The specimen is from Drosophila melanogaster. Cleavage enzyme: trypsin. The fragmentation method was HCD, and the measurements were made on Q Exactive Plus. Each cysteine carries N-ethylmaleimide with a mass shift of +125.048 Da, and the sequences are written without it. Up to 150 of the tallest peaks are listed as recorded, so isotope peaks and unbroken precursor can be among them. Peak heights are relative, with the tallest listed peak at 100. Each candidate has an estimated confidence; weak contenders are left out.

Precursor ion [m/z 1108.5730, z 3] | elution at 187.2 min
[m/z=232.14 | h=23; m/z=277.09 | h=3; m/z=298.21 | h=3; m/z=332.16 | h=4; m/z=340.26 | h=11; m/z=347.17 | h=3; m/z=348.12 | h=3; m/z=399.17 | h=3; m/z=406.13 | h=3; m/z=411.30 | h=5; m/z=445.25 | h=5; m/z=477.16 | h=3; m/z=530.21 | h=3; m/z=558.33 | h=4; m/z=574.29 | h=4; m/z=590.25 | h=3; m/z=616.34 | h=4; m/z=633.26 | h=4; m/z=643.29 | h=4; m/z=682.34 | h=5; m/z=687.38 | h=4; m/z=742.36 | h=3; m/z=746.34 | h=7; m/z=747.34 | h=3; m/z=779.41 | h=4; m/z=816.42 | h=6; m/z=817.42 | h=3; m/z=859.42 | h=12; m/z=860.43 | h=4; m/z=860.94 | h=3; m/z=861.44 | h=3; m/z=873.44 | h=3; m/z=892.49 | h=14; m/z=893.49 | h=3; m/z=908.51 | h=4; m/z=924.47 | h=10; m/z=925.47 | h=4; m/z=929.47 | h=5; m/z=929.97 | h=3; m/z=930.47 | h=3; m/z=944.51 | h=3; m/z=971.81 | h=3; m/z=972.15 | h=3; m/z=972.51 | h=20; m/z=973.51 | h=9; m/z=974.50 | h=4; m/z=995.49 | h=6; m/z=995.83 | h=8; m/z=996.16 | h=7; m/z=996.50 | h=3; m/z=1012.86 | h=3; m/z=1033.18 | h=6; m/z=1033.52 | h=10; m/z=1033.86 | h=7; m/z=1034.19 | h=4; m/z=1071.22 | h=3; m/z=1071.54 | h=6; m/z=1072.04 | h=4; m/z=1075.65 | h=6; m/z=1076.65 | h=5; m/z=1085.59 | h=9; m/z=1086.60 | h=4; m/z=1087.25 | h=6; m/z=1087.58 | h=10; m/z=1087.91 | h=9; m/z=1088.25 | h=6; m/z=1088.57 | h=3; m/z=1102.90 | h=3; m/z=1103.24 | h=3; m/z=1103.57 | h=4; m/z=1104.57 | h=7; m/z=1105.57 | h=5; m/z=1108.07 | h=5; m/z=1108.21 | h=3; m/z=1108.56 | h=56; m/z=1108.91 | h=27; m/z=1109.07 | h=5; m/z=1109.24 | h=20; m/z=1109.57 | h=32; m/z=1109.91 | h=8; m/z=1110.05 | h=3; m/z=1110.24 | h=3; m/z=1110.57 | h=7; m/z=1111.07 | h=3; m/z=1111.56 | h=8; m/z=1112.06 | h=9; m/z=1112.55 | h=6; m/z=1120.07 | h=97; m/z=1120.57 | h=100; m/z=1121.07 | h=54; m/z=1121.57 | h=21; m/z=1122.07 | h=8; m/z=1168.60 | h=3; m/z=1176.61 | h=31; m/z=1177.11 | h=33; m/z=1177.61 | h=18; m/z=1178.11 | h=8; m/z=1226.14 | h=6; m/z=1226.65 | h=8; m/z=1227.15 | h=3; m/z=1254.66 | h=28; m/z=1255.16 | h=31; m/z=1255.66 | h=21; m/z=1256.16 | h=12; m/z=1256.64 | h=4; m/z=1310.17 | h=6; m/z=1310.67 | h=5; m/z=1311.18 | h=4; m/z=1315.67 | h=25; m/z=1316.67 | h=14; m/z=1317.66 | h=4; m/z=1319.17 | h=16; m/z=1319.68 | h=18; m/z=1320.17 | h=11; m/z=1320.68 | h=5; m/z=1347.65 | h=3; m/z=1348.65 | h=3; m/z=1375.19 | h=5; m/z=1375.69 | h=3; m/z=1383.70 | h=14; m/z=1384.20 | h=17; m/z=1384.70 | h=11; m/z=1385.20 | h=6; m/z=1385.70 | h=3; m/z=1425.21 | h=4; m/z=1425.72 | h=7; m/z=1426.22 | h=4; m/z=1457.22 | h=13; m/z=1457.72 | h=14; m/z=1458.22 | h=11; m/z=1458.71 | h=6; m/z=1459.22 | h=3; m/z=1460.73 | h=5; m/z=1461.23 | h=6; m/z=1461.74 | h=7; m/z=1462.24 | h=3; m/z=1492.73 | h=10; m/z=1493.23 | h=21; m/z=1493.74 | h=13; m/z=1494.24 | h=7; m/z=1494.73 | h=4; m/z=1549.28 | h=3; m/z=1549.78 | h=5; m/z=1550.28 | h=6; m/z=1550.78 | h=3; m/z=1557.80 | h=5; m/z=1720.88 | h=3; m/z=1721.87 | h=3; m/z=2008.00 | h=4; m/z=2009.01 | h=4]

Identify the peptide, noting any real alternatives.
ILIAM[Oxidation]EEGVIPGNLHYNKPNPDLYGLVDGR 99%

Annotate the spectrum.
1120.57	y20 2+ 13C
1120.07	y20 2+
1121.07	y20 2+ 13C2
1177.11	y21 2+ 13C
1176.61	y21 2+
1255.16	y23 2+ 13C
1254.66	y23 2+
1315.67	y12
232.14	y2
1255.66	y23 2+ 13C2
1493.23	y27 2+ 13C
1121.57	y20 2+ 13C3
972.51	b9
1319.68	y24 2+ 13C
1177.61	y21 2+ 13C2
1384.20	y25 2+ 13C
1319.17	y24 2+
1383.70	y25 2+
1457.72	y26 2+ 13C
1316.67	y12 13C
892.49	y8
1493.74	y27 2+ 13C2
1457.22	y26 2+
1256.16	y23 2+ 13C3
340.26	b3
1458.22	y26 2+ 13C2
1384.70	y25 2+ 13C2
1320.17	y24 2+ 13C2
1087.58	p-CH4SO 3+ 13C
1033.52	y28 3+ 13C
1492.73	y27 2+
1085.59	b10
973.51	b9 13C
1112.06	y20-NH3 2+ 13C
1087.91	p-CH4SO 3+ 13C2
1178.11	y21 2+ 13C3
1226.65	y22 2+ 13C
1111.56	y20-NH3 2+
995.83	y27 3+ 13C
1104.57	y10
1033.86	y28 3+ 13C2
1425.72	y26-CH4SO 2+ 13C
996.16	y27 3+ 13C2
1494.24	y27 2+ 13C3
1461.74	y27-CH4SO 2+ 13C2
816.42	b7
995.49	y27 3+
1550.28	y28 2+ 13C2
1461.23	y27-CH4SO 2+ 13C
1033.18	y28 3+
1226.14	y22 2+
1310.17	y24-H2O 2+
1087.25	p-CH4SO 3+
1088.25	p-CH4SO 3+ 13C3
1385.20	y25 2+ 13C3
1112.55	y20-NH3 2+ 13C2
1458.71	y26 2+ 13C3
1375.19	y25-NH3 2+
1310.67	y24-H2O 2+ 13C
445.25	LIAM[Oxidation] internal
1460.73	y27-CH4SO 2+
1549.78	y28 2+ 13C
1105.57	y10 13C
929.47	y16 2+
1320.68	y24 2+ 13C3
411.30	b4
682.34	PGNLHY internal
1557.80	y14
779.41	y7
908.51	b9-CH4SO
1317.66	y12 13C2
1103.57	p-NH3 3+ 13C2
616.34	y6
687.38	b6
332.16	IAM[Oxidation] internal
1311.18	y24-H2O 2+ 13C2
1086.60	b10 13C
1425.21	y26-CH4SO 2+
558.33	b5
1426.22	y26-CH4SO 2+ 13C2
1034.19	y28 3+ 13C3
1550.78	y28 2+ 13C3
996.50	y27 3+ 13C3
1227.15	y22 2+ 13C2
873.44	b8
1375.69	y25-NH3 2+ 13C
893.49	y8 13C
944.51	a9
1721.87	y15 13C
930.47	y16 2+ 13C2
817.42	b7 13C
861.44	y15 2+ 13C
929.97	y16 2+ 13C
477.16	AM[Oxidation]EE internal
348.12	AM[Oxidation]E internal
1549.28	y28 2+
1103.24	p-NH3 3+ 13C
1462.24	y27-CH4SO 2+ 13C3
860.94	y15 2+
298.21	LIA internal
277.09	M[Oxidation]E internal
1720.88	y15
347.17	y3
406.13	M[Oxidation]EE internal
1102.90	p-NH3 3+